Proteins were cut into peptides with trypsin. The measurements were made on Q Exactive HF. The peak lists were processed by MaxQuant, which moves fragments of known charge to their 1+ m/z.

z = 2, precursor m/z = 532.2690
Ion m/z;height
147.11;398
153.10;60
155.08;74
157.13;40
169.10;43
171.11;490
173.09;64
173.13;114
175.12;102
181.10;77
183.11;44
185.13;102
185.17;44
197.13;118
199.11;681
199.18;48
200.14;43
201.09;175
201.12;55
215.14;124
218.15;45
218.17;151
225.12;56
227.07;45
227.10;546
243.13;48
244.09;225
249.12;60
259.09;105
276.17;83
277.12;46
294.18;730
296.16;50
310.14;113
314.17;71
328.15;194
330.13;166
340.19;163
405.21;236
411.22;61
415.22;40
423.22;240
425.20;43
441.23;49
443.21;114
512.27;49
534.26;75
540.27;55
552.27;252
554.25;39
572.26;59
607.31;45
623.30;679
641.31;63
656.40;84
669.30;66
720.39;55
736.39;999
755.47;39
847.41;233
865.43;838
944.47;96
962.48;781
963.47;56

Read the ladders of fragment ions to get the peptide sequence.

A neutral mass of 1062.523 Da follows from the precursor at m/z 532.2690 with charge 2+.

y-ion series, C-terminus onward, starting at 19.018 (water plus a proton):
y1 147.11: +128.09 = K
y2 294.18: +147.07 = F
y3 423.22: +129.04 = E
y4 552.27: +129.05 = E
y5 623.30: +71.03 = A
y6 736.39: +113.09 = L/I
y7 865.43: +129.04 = E
y8 962.48: +97.05 = P
What is left from the last y ion to MH+: 101.05 = T

b ions, from the N-terminus, starting at a proton (1.007):
b2 199.11: +198.10 = perhaps P + T (order unknown)
b3 328.15: +129.04 = E
b4 441.23: +113.08 = L/I
b5 512.27: +71.04 = A
b6 641.31: +129.04 = E
Last b -> MH+ - H2O (whole peptide): 404.21 = a gap of unknown composition

The peptide that matches is TPELAEEFK, with a calculated mass of 1062.523 Da. Telling L from I takes more than these masses.

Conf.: 99%
Explained peaks:
147.11  y1
157.13  int LA-CO
171.11  a2
173.09  int AE-CO
181.10  b2-H2O
185.13  int LA
199.11  b2
201.09  int AE
215.14  int EL-CO
225.12  int EL-H2O
227.10  int PE
243.13  int EL
249.12  int EF-CO
259.09  int EE
276.17  y2-H2O
277.12  int EF
294.18  y2
296.16  int ELA-H2O
310.14  b3-H2O
314.17  int ELA
328.15  b3
330.13  int AEE
340.19  int PEL
405.21  y3-H2O
411.22  int PELA
423.22  y3
441.23  b4
443.21  int ELAE
512.27  b5
534.26  y4-H2O
540.27  int PELAE
552.27  y4
623.30  y5
641.31  b6
736.39  y6
847.41  y7-H2O
865.43  y7
944.47  y8-H2O
962.48  y8